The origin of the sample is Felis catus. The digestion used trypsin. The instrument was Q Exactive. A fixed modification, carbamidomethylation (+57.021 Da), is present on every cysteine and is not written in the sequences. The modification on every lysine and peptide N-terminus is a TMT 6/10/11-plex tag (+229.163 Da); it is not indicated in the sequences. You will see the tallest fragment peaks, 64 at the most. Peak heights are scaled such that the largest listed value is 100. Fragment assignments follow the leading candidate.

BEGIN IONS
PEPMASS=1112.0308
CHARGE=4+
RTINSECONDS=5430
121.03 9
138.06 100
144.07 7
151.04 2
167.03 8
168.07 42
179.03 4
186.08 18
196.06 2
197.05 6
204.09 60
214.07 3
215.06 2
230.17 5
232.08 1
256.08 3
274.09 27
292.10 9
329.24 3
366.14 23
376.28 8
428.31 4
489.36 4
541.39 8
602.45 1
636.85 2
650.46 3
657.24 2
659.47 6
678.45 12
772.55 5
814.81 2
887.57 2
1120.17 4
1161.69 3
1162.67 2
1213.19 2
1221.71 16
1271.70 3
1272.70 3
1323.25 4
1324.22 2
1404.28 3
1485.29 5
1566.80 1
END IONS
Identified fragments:
y1 +K: 376.28
y2 +I: 489.36
y3 +L: 602.45
y4 +G: 659.47
y5 +I: 772.55
y6 +D: 887.57
b1 +V: 329.24
b2 +V: 428.31
b3 +L: 541.39
b4 +H: 678.45
a4: 650.46
HexNAc fragment oxonium: 138.06
HexNAc fragment oxonium: 144.07
HexNAc-2H2O oxonium: 168.07
HexNAc-H2O oxonium: 186.08
HexNAc oxonium: 204.09
NeuAc-H2O oxonium: 274.09
NeuAc oxonium: 292.10
HexHexNAc oxonium: 366.14
HexHexNAcNeuAc oxonium: 657.24
Y1(3+): 814.81
Y0(2+): 1120.17
Y1(2+): 1221.71
Y2(2+): 1323.25
Y3(2+): 1404.28
Y4(2+): 1485.29
cleaved tag: 230.17
Peptide call: VVLHPN(HexNAc4Hex5NeuAc2)YSNVDIGLIK isolated at M+1
Chance of being right: 0.90
Mods: an N-glycan of composition HexNAc4Hex5NeuAc2 on N6
Chemical formula: C182[13C]8H309N29[15N]2O88
Theoretical neutral mass: 4443.0866 Da
Matched intensity: 87%
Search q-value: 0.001